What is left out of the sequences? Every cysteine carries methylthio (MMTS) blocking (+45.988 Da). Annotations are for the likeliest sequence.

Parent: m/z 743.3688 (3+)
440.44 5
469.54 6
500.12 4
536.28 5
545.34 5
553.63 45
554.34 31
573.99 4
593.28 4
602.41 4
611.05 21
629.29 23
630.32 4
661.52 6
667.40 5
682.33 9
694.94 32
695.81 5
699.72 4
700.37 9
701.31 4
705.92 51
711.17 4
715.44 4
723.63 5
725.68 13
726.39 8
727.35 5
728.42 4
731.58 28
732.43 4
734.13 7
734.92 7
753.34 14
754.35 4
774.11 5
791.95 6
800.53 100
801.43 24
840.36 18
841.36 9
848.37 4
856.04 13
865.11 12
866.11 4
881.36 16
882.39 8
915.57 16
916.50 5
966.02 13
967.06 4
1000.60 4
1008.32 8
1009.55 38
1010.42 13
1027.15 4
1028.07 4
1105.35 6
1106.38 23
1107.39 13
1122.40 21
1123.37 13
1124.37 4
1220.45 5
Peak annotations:
- 682.33: y5
- 753.34: y6
- 881.36: y7
- 1106.38: y9
- 1220.45: y10
- 611.05: y10++
- 694.94: y12++
- 800.53: y14++
- 865.11: y15++
- 915.57: y16++
- 966.02: y17++
- 705.92: y19+++
- 500.12: b5
- 629.29: b6
- 726.39: b7
- 840.36: b8
- 1008.32: b10
- 1122.40: b11
- 536.28: y4-NH3
- 856.04: y15-H2O++
- 553.63: y9++ or y4
- 1009.55: y8 or y18++
- 630.32: b6 13C
- 754.35: y6 13C
- 841.36: b8 13C
- 882.39: y7 13C
- 1107.39: y9 13C
- 1123.37: b11 13C
Candidate: LPSTTEPNPANPQQAELQHR
Confidence in the match: 90%
Chemical formula: C94H150N30O33; Calculated monoisotopic mass: 2227.0982 Da; Intensity explained: 68%; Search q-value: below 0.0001; Protein's organism: Bemisia tabaci; Residues the ladder does not order: P2-S3, P9-A10, P12-Q13, E16-R20

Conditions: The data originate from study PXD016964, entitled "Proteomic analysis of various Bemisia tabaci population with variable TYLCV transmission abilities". Sample species: Bemisia tabaci. Sample conditions: material: whole adult insects; medium: cotton seedlings. The proteins had been digested by trypsin. The mass spectrometer was LTQ Orbitrap Velos. Expect fragment mass errors of up to 0.5 m/z.